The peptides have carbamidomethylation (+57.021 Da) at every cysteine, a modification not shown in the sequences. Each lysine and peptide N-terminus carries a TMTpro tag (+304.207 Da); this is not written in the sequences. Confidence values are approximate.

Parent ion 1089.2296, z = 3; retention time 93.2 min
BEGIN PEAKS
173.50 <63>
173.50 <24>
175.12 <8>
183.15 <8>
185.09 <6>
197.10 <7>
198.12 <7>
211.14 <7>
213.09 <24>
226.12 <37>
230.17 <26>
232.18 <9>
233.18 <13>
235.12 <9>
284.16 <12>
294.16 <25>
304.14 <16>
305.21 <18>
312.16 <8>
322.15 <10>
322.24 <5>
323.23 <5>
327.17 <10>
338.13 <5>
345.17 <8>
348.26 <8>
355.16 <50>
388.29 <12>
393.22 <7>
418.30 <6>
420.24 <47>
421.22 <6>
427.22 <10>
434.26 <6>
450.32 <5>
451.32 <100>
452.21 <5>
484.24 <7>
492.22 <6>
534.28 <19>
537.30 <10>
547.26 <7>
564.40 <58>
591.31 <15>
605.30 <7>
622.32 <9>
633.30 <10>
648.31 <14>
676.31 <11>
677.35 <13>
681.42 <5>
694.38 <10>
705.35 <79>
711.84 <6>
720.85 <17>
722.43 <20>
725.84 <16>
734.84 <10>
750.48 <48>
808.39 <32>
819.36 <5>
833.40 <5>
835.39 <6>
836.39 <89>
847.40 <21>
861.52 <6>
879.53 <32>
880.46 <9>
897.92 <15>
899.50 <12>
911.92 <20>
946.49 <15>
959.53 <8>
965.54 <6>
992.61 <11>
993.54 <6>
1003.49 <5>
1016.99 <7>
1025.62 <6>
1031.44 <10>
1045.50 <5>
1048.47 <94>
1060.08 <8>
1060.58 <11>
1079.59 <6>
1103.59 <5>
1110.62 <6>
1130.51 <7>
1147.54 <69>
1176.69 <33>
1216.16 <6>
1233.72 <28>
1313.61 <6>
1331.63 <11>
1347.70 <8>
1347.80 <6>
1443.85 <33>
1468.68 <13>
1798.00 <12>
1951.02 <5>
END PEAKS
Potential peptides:
  DNGNMPDVPSHPQEPLGPSLEWLK (uncertain)
  DNGNMPDVPSHPQEPLGPSLEWIK (uncertain)
The sequence fits with Ile and with Leu.
Observed mass: 3264.667 Da
Peak labels, taking the likeliest candidate: 183.15 = internal PL-CO; 185.09 = internal PS; 198.12 = internal PQ-CO; 211.14 = internal PL; 213.09 = internal PD; 226.12 = internal PQ; 235.12 = internal HP; 284.16 = internal VPS; 304.14 = internal PSH-H2O; 305.21 = whole tag; 312.16 = internal PDV; 322.15 = internal PSH; 355.16 = internal PQE; 420.24 = b1; 421.22 = internal VPSH; 427.22 = internal PSLE; 451.32 = y1; 452.21 = internal PQEP; 492.22 = internal HPQE; 534.28 = b2; 547.26 = internal PSHPQ; 564.40 = y2; 591.31 = b3; 622.32 = internal PQEPLG; 633.30 = internal PDVPSH; 676.31 = internal PSHPQE; 677.35 = a4; 705.35 = b4; 722.43 = y10++; 725.84 = b11-H2O++; 734.84 = b11++; 750.48 = y3; 808.39 = a5; 819.36 = b5-NH3; 836.39 = b5; 847.40 = b13++; 861.52 = y4-H2O; 879.53 = y4; 899.50 = y13++; 911.92 = b14++; 959.53 = y14-NH3++; 992.61 = y5; 1016.99 = b16++; 1031.44 = b7-NH3; 1045.50 = b17++; 1048.47 = b7; 1060.08 = y16++; 1060.58 = y16++ 13C; 1130.51 = b8-NH3; 1147.54 = b8; 1176.69 = y7; 1233.72 = y8; 1313.61 = b10-H2O; 1331.63 = b10; 1443.85 = y10; 1468.68 = b11; 1798.00 = y13

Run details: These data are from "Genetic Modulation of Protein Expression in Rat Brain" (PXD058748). The sample was obtained from Rattus norvegicus. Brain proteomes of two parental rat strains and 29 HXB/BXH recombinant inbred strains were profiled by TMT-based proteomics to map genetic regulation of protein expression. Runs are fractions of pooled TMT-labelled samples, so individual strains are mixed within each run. The sample: material: whole brain. Enzyme used for proteolysis: trypsin. Mass spectrometer: Orbitrap Fusion. Fragmentation method: HCD.